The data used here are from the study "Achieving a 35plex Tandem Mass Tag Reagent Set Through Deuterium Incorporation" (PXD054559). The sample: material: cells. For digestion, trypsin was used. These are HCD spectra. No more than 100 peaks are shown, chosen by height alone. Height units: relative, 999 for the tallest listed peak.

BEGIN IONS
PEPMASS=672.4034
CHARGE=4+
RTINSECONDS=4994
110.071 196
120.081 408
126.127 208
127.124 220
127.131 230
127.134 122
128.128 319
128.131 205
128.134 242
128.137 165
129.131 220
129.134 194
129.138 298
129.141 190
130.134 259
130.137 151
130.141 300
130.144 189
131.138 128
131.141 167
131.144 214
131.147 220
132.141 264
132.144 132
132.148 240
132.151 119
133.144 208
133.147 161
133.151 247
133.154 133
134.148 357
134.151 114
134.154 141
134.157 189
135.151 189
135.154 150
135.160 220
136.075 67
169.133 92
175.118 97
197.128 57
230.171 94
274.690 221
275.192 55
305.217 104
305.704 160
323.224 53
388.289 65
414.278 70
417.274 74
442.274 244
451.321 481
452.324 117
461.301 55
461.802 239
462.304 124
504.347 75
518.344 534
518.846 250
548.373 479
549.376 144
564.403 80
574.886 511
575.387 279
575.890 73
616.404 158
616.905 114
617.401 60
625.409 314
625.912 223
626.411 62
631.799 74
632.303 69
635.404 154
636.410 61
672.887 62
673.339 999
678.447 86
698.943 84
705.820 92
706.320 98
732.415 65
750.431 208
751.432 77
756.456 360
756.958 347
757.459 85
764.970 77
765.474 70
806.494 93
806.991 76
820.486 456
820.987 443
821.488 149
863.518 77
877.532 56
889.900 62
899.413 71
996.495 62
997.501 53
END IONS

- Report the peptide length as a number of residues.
  Number of residues: 17.

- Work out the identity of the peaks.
  - 120.081: F immonium
- 126.127: tag reporter
- 127.124: tag reporter
- 127.131: tag reporter
- 127.134: tag reporter
- 128.128: tag reporter
- 128.131: tag reporter
- 128.134: tag reporter
- 128.137: tag reporter
- 129.131: tag reporter
- 129.134: tag reporter
- 129.138: tag reporter
- 129.141: tag reporter
- 130.134: tag reporter
- 130.137: tag reporter
- 130.141: tag reporter
- 130.144: tag reporter
- 131.138: tag reporter
- 131.141: tag reporter
- 131.144: tag reporter
- 131.147: tag reporter
- 132.141: tag reporter
- 132.144: tag reporter
- 132.148: tag reporter
- 132.151: tag reporter
- 133.144: tag reporter
- 133.147: tag reporter
- 133.151: tag reporter
- 133.154: tag reporter
- 134.148: tag reporter
- 134.151: tag reporter
- 134.154: tag reporter
- 134.157: tag reporter
- 135.151: tag reporter
- 135.154: tag reporter
- 135.160: tag reporter
- 274.690: y2 2+
- 275.192: y2 2+ 13C
- 451.321: y1
- 452.324: y1 13C
- 461.802: b4 2+
- 462.304: b4 2+ 13C
- 518.344: b5 2+
- 518.846: b5 2+ 13C
- 548.373: y2
- 549.376: y2 13C
- 574.886: b6 2+
- 575.387: b6 2+ 13C
- 575.890: b6 2+ 13C2
- 616.404: b7-H2O 2+
- 616.905: b7-H2O 2+ 13C
- 617.401: b7-H2O 2+ 13C2
- 625.409: b7 2+
- 625.912: b7 2+ 13C
- 626.411: b7 2+ 13C2
- 635.404: y3
- 636.410: y3 13C
- 698.943: b8 2+
- 732.415: y4-H2O
- 750.431: y4
- 751.432: y4 13C
- 756.456: b9 2+
- 756.958: b9 2+ 13C
- 757.459: b9 2+ 13C2
- 820.486: b10 2+
- 820.987: b10 2+ 13C
- 821.488: b10 2+ 13C2
- 863.518: y5

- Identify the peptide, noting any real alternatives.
  - [TMTpro]-AGGK[TMTpro]ILTFDQLALDSPK[TMTpro] [high, 99%]